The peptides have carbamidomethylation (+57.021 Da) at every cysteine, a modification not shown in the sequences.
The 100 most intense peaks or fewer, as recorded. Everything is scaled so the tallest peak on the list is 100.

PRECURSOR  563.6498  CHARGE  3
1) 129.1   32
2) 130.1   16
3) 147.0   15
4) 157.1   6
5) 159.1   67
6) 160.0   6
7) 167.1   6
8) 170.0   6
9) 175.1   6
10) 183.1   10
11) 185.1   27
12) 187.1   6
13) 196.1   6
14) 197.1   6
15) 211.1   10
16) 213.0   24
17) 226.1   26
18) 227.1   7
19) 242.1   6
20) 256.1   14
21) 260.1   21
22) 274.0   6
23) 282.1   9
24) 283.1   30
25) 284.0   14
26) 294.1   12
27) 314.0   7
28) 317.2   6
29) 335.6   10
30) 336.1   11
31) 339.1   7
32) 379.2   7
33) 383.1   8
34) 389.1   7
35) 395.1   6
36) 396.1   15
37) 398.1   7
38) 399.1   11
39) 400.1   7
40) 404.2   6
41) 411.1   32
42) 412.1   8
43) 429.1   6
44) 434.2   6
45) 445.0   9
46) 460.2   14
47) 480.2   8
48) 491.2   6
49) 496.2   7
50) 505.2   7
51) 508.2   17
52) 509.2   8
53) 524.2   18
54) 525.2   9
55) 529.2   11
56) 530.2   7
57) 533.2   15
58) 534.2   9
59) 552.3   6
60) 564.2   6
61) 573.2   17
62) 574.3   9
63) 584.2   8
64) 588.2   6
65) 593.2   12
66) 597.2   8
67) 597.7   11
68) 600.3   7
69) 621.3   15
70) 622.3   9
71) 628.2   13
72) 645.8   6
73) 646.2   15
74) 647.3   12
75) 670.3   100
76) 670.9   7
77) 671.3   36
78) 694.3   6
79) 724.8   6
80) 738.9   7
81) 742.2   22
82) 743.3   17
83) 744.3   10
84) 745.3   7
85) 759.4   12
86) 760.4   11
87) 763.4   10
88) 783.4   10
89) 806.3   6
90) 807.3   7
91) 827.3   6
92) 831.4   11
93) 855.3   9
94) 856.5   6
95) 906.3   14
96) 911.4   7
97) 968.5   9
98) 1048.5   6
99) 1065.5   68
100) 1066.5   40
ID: DPWPKPGQLPLAELK (prob. 0.99)
Elemental formula: C80H125N19O21
Error: -1.3 ppm
Matched intensity: 42%
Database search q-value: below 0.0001
Organism: Trichodesmium erythraeum
Matched peaks: 670.3 y6 | 1065.5 y10 | 159.1 immonium W | 1066.5 y10 M+1 | 129.1 y1-H2O | 185.1 a2 | 213.0 b2 | 260.1 y2 | 573.2 y5 | 533.2 y10(2+) | 147.0 y1 | 906.3 b8 | 460.2 y4 | 399.1 b3 | 335.6 y6(2+) | 783.4 y7 | 968.5 y9 | 574.3 y5 M+1 | 597.2 y11(2+) | 496.2 b4 | 738.9 y13(2+) | 911.4 y8 | 389.1 y3 | 645.8 y12(2+) | 242.1 y2-H2O

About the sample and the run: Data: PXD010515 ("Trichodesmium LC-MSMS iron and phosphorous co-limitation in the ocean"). The biological source of the sample is Trichodesmium erythraeum IMS101. Sample details: strain: IMS101. Proteolysis was carried out with trypsin. Instrument: Orbitrap Fusion. Fragment tolerance: 0.5 m/z.